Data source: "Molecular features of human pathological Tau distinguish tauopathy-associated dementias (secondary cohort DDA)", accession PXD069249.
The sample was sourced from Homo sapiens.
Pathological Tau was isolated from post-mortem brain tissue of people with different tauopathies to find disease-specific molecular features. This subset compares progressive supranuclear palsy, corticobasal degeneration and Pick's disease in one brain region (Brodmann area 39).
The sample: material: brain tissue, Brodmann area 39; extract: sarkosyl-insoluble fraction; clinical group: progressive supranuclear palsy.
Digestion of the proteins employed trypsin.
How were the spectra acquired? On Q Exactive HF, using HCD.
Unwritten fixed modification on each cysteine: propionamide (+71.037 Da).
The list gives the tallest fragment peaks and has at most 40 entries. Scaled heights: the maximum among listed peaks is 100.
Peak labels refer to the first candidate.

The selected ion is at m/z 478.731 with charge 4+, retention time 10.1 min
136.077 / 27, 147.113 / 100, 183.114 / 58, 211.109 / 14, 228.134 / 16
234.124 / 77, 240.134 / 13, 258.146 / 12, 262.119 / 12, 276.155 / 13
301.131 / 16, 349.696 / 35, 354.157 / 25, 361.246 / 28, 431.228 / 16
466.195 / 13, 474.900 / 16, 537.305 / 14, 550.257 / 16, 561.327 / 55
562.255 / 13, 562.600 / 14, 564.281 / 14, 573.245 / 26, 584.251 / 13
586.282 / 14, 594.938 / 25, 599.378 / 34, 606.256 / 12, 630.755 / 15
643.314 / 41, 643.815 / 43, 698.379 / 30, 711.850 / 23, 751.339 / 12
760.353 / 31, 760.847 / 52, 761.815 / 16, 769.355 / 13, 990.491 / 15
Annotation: 147.11 -> y1+ +K, 361.25 -> y3+ +TI, 561.33 -> y5+ +AE, 698.38 -> y6+ +H, 349.70 -> y6++, 431.23 -> y7++ +Y, 990.49 -> y8+ +E, 564.28 -> y9++ +H, 643.31 -> y11++ +GT, 711.85 -> y12++ +H, 474.90 -> y12+++, 769.36 -> y13++ +S[+27.9949], 228.13 -> b2+ +LN, 760.35 -> y13-H2O++, 760.85 -> y13-NH3++, 211.11 -> b2-NH3+, 234.12 -> int NF-CO, 262.12 -> int NF, 301.13 -> int YH, 136.08 -> imm(Y), 643.82 -> y11++ iso1
Best candidate: LNFS[+27.9949]HGTHEYHAETIK - fairly confident, 85%
Formula: C85H122N24O27 | Cleavages seen: 11 of 15 | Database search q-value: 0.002 | Protein match: Pyruvate kinase PKM (PKM, P14618) | Taxon: Homo sapiens | Precursor neutral mass: 1910.895 Da | Residues whose order the peaks leave open: L1-N2, G6-T7, A12-E13, T14-I15